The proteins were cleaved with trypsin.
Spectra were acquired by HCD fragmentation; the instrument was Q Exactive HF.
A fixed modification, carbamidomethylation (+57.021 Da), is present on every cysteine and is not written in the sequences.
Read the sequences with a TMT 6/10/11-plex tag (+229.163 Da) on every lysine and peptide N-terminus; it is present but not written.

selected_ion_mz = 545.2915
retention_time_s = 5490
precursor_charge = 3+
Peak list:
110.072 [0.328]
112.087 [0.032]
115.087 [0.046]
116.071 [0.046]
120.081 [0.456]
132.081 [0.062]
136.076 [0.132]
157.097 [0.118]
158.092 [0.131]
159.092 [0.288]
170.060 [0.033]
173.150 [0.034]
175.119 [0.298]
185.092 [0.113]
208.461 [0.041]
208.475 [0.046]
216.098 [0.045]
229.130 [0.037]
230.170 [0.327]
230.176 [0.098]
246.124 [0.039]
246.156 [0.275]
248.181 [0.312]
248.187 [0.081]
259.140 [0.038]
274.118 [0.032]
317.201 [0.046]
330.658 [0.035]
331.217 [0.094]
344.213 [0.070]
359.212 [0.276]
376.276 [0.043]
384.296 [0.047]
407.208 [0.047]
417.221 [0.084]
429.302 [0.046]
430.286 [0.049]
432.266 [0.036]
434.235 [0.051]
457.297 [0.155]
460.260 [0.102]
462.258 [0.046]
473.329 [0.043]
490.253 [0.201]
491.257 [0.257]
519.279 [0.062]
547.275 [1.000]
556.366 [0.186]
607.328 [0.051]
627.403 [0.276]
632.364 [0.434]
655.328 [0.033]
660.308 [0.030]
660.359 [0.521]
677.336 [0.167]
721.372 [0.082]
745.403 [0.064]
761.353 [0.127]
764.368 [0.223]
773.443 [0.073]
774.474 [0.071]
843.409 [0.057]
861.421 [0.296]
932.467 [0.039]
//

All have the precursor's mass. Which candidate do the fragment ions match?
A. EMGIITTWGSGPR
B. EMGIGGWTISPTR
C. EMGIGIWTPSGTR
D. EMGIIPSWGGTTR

Candidate D. Matching b and y ions: 7 for A, 6 for B, 6 for C and 11 for D.

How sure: firm
Matched peaks: 112.09 immonium R-NH3, 157.10 int. PS-CO, 158.09 y1-NH3+, 159.09 immonium W, 175.12 y1+, 185.09 int. PS, 216.10 int. GGT, 230.17 intact tag, 246.12 int. SW-CO, 259.14 y2-NH3+, 274.12 int. SW, 330.66 y6-NH3++, 331.22 a1+, 359.21 b1+, 434.24 y4+, 462.26 a2+, 490.25 b2+, 491.26 y5+, 519.28 a3+, 547.28 b3+, 632.36 a4+, 660.31 y6-NH3+, 660.36 b4+, 677.34 y6+, 764.37 y7+, 773.44 b5+, 843.41 y8-H2O+, 861.42 y8+
Probably mixed in: NLVAFVSQEAGNR/3 at m/z 545.30, with 417.22 y4+, 457.30 b2+, 556.37 b3+, 627.40 b4+, 761.35 y7+, 774.47 b5+